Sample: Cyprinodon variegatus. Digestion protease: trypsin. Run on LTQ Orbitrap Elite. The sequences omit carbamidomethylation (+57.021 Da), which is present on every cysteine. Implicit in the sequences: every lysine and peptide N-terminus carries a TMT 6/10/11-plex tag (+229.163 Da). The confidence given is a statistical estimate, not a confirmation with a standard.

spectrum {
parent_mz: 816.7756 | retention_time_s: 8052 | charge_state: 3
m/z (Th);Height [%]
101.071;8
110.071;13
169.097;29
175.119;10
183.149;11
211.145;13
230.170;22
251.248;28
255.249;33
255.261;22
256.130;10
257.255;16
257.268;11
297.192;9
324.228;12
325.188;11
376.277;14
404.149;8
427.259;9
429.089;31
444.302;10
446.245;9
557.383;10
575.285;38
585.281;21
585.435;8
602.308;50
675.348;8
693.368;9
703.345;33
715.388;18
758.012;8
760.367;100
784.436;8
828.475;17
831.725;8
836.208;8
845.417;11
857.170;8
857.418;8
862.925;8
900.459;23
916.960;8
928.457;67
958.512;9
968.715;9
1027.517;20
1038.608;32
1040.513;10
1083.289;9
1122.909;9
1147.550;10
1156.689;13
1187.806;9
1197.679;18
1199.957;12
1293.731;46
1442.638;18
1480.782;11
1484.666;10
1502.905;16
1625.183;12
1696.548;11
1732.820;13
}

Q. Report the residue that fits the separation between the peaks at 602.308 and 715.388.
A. Here the gap is 113.080, a match for leucine or isoleucine (L/I) with its residue mass of 113.084.

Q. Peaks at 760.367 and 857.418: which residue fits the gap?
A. The separation is 97.051, consistent with proline (P) at residue mass 97.053.

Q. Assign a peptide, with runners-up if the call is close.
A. SEEQGPAVQPASPLLLPAVCR
Posterior probability: 99%
Close rivals: none

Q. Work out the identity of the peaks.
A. 760.367 b5; 928.457 b7; 602.308 y5; 1293.731 y12; 575.285 b3; 703.345 b4; 1038.608 y9; 169.097 int(PA); 900.459 a7; 230.170 intact tag; 585.281 y5-NH3; 1027.517 b8; 715.388 y6; 828.475 y7; 211.145 int(PL); 324.228 int(PLL); 183.149 int(PL-CO); 325.188 int(VQP); 175.119 y1; 256.130 int(PAS); 446.245 b2; 675.348 a4; 857.418 b6; 101.071 imm. Q

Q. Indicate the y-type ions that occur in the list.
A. y1, y5, y6, y7, y9 and y12.

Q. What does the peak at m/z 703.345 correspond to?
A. You are looking at b4 at m/z 703.345, which corresponds to the first 4 residues (SEEQ), charge 1+.

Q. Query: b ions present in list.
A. b2, b3, b4, b5, b6, b7 and b8.